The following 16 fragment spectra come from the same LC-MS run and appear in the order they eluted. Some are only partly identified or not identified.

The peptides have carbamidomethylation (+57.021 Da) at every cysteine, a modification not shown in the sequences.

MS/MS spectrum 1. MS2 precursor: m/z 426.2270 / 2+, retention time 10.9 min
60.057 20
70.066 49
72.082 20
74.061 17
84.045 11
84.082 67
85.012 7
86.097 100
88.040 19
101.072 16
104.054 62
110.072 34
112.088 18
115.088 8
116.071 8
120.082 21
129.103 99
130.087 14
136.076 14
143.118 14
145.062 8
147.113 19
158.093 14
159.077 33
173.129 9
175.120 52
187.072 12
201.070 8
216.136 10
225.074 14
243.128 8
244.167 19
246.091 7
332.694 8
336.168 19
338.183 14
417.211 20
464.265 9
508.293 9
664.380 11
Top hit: MNFSKPK, weak, 40%
Marked peaks: 147.113 y1, 244.167 y2, 246.091 b2, 129.103 y1-H2O, 130.087 y1-NH3, 70.066 immonium P, 84.082 immonium K-NH3, 104.054 immonium M, 120.082 immonium F

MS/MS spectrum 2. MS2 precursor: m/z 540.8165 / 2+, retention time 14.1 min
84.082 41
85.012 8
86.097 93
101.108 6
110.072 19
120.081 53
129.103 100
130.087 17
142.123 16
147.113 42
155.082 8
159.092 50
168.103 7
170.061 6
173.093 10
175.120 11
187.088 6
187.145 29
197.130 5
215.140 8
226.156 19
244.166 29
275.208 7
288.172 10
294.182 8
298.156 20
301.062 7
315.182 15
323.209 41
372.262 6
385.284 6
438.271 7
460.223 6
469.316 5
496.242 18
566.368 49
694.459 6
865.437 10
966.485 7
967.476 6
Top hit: EAWKPPKPK, very strong, 98%
Modified residues: none | Mass error: +5.3 ppm | Explained intensity: 52% | Bond coverage: 6 of 8 | Source protein: Dihydroxy-acid dehydratase (IlvD, Q1Q7H4) | Residues: 521-529 | Residues the ladder does not order: E1-W3
Marked peaks: 147.113 y1, 244.166 y2, 372.262 y3, 469.316 y4, 566.368 y5, 694.459 y6, 129.103 y1-H2O, 130.087 y1-NH3, 226.156 y2-H2O, 173.093 a2, 323.209 internal KPP, 84.082 immonium K-NH3, 101.108 immonium K, 159.092 immonium W

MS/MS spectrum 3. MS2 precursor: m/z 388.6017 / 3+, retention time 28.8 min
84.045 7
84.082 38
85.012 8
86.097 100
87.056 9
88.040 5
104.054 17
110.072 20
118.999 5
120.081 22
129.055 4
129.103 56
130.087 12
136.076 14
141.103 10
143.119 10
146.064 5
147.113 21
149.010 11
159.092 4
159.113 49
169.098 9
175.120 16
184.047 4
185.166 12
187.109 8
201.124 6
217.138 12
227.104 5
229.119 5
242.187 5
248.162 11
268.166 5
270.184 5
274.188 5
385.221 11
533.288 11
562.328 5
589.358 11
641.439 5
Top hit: IKIPAPAVVKK, weak, 50%
Marked peaks: 147.113 y1, 641.439 y6, 242.187 b2, 129.103 y1-H2O, 130.087 y1-NH3, 268.166 internal PAV, 270.184 internal AVV, 84.082 immonium K-NH3, 86.097 immonium L/I

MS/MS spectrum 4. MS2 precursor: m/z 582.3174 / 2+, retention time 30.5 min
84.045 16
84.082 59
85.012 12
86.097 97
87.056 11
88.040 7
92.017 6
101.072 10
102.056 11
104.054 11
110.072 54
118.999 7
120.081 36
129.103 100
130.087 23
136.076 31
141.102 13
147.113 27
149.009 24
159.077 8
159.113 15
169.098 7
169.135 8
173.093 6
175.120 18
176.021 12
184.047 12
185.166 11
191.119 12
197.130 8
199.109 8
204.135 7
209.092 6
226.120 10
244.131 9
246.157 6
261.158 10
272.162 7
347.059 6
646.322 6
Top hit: AFTHAYLVNK, very weak, 35%
Marked peaks: 147.113 y1, 261.158 y2, 129.103 y1-H2O, 130.087 y1-NH3, 244.131 y2-NH3, 191.119 a2, 84.082 immonium K-NH3, 86.097 immonium L/I, 87.056 immonium N, 110.072 immonium H, 120.081 immonium F, 136.076 immonium Y

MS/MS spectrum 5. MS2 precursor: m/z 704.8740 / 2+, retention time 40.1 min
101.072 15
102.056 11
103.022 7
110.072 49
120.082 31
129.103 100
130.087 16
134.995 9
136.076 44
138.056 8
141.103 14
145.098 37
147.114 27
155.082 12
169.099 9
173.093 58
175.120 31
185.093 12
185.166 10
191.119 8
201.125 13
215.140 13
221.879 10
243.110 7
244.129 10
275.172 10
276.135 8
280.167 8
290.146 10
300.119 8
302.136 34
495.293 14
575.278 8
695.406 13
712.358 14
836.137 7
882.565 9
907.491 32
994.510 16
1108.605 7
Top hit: TAELSPDSIYGKK, strong, 95%
Modified residues: none | Mass error: +6.3 ppm | Explained intensity: 54% | Bond coverage: 6 of 12 | Source protein: Tetratricopeptide repeat protein (KsCSTR_17640, Q1Q269) | Residues: 242-254 | Residues the ladder does not order: T1-A2, L4-S5, P6-D7, S8-I9, Y10-K12
Marked peaks: 147.114 y1, 495.293 y4, 695.406 y6, 907.491 y8, 173.093 b2, 302.136 b3, 129.103 y1-H2O, 130.087 y1-NH3, 155.082 b2-H2O, 145.098 a2, 300.119 internal SPD, 102.056 immonium E, 136.076 immonium Y

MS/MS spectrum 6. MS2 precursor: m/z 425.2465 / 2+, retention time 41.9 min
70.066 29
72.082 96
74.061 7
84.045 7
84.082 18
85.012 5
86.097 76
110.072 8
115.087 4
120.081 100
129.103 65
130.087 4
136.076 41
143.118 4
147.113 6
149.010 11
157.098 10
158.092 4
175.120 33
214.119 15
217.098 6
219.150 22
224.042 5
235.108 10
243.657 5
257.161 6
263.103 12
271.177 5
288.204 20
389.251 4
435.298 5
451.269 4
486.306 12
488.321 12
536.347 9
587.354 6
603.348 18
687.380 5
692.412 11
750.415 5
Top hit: VFDTIVR, strong, 85%
Modified residues: none | Mass error: +3.3 ppm | Explained intensity: 55% | Bond coverage: 4 of 6 | Source protein: Similar to chromosome partitioning protein ParA (parA, Q1PY47) | Residues: 207-213 | Residues the ladder does not order: T4-V6
Marked peaks: 175.120 y1, 488.321 y4, 603.348 y5, 750.415 y6, 158.092 y1-NH3, 257.161 y2-NH3, 219.150 a2, 235.108 internal FD-CO, 263.103 internal FD, 72.082 immonium V, 74.061 immonium T, 86.097 immonium L/I, 120.081 immonium F

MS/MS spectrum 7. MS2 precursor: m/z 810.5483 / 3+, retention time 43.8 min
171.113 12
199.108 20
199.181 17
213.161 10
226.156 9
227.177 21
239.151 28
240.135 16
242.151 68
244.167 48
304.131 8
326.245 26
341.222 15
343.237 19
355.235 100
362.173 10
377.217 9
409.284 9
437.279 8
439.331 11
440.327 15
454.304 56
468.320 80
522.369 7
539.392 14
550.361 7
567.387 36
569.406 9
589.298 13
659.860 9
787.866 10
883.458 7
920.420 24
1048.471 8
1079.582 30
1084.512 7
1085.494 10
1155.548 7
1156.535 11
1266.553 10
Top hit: none found

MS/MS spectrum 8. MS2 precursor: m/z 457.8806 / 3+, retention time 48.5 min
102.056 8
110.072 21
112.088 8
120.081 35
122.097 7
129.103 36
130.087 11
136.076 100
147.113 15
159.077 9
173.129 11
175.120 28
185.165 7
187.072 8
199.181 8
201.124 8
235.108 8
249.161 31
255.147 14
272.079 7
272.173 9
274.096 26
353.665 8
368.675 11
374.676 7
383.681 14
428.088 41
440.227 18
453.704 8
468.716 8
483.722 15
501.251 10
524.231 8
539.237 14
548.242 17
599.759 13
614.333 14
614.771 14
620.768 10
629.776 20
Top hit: no confident match

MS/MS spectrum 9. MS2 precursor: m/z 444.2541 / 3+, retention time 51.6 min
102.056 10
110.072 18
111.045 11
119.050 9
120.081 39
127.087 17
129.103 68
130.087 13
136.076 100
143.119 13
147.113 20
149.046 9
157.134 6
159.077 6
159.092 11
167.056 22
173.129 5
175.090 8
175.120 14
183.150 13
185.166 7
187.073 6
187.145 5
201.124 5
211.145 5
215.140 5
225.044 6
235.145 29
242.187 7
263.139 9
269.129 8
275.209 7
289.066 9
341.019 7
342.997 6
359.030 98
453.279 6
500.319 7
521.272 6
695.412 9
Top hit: YVYPLSYGIKK, strong, 90%
Modified residues: none | Mass error: +5.4 ppm | Explained intensity: 40% | Bond coverage: 5 of 10 | Residues the ladder does not order: Y1-V2, P4-L5, S6-I9
Marked peaks: 147.113 y1, 275.209 y2, 695.412 y6, 453.279 y8++, 263.139 b2, 129.103 y1-H2O, 130.087 y1-NH3, 235.145 a2, 136.076 immonium Y

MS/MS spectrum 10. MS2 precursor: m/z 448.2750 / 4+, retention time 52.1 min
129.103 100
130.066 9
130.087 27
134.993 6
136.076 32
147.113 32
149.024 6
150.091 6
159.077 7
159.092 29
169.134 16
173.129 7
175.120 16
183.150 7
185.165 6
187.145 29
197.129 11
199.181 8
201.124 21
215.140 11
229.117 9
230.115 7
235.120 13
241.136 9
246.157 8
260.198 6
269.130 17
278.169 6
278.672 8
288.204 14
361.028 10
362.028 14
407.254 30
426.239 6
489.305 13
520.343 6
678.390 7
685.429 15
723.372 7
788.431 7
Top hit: KTPHWLTIKPVTGAIK, strong, 85%
Modified residues: none | Mass error: +5.3 ppm | Explained intensity: 38% | Bond coverage: 4 of 15 | Residues the ladder does not order: K1-K9, P10-V11, T12-A14
Marked peaks: 147.113 y1, 260.198 y2, 489.305 y5, 685.429 y7, 129.103 y1-H2O, 130.087 y1-NH3, 230.115 internal TGA, 159.092 immonium W

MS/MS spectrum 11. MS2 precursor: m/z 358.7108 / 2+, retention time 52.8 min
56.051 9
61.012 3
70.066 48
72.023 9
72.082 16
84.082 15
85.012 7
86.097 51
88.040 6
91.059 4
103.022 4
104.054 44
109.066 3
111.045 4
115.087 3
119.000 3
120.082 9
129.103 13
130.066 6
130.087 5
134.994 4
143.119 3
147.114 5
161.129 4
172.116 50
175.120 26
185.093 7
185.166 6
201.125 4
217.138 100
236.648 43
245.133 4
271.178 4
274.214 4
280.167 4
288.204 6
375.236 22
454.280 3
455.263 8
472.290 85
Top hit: unidentified

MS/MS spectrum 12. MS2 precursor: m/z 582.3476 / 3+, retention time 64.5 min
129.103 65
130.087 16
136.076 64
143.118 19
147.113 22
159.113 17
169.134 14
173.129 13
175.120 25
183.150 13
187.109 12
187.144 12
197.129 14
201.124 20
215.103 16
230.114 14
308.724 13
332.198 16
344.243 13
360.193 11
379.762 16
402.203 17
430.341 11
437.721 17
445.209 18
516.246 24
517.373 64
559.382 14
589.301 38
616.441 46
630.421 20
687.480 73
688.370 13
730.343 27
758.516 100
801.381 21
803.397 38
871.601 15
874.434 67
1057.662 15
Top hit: unassigned

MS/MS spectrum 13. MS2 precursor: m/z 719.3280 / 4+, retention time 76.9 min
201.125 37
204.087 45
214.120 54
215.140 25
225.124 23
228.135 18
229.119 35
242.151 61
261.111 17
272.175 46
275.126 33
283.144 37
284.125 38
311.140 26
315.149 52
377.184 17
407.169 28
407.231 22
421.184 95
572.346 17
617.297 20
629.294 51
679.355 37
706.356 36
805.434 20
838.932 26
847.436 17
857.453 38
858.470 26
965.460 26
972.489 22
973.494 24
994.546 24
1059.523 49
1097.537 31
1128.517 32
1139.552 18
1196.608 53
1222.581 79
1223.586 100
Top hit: no peptide assigned

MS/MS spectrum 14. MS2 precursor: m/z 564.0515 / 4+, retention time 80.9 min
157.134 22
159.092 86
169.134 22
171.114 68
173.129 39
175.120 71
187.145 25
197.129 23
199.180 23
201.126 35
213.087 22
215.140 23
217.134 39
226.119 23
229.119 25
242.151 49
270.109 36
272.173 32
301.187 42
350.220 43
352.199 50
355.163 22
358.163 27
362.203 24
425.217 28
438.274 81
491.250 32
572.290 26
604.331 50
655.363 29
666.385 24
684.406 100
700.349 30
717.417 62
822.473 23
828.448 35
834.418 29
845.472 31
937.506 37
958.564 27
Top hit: SSHLFQPFPDGLKDPALIDR, strong, 90%
Modified residues: none | Mass error: +7.9 ppm | Explained intensity: 21% | Bond coverage: 6 of 19 | Residues the ladder does not order: S1-L4, P7-F8, P9-D14, P15-D19
Marked peaks: 175.120 y1, 684.406 y6, 655.363 y12++, 425.217 b4, 572.290 b5, 700.349 b6, 270.109 internal PDG

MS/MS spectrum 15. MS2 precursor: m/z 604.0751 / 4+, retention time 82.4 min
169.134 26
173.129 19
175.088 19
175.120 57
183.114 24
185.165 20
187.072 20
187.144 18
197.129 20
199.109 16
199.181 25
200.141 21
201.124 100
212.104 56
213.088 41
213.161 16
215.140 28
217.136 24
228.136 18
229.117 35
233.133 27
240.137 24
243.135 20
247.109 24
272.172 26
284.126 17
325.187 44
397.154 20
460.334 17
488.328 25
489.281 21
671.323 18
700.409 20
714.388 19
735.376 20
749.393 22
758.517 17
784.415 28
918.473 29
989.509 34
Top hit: KVFIPDASEPNLIAGFSHETIK, weak, 60%
Marked peaks: 714.388 y6, 918.473 y8, 989.509 y9, 488.328 b4, 700.409 b6, 460.334 a4

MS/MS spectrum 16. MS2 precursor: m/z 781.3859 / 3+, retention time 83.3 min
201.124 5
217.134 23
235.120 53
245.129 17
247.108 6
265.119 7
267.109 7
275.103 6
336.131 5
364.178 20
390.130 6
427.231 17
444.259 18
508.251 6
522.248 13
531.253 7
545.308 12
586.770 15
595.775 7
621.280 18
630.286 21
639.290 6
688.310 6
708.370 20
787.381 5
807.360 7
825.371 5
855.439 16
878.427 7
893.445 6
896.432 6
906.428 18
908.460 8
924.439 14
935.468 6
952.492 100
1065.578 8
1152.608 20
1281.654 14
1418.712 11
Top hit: MLWEKYQPEGRVSAFCNAR, weak, 55%
Marked peaks: 825.371 y7, 924.439 y8, 245.129 b2, 1418.712 b11, 807.360 y7-H2O, 906.428 y8-H2O, 217.134 a2

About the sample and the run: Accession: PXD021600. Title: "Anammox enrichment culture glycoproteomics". The study's record names Candidatus Kuenenia stuttgartensis and Candidatus Brocadia sapporoensis. Bead-beating lysis, TCA precipitation, reduction/alkylation, trypsin digestion, HLB desalting, optional ZIC glycopeptide enrichment or in-gel digestion; nanoLC C18 on Q Exactive Plus, DDA top10 (MS2 17K or 140K resolution). Conditions of this sample: material: enrichment culture biomass. Proteolysis was carried out with trypsin. Method used for fragmentation: HCD.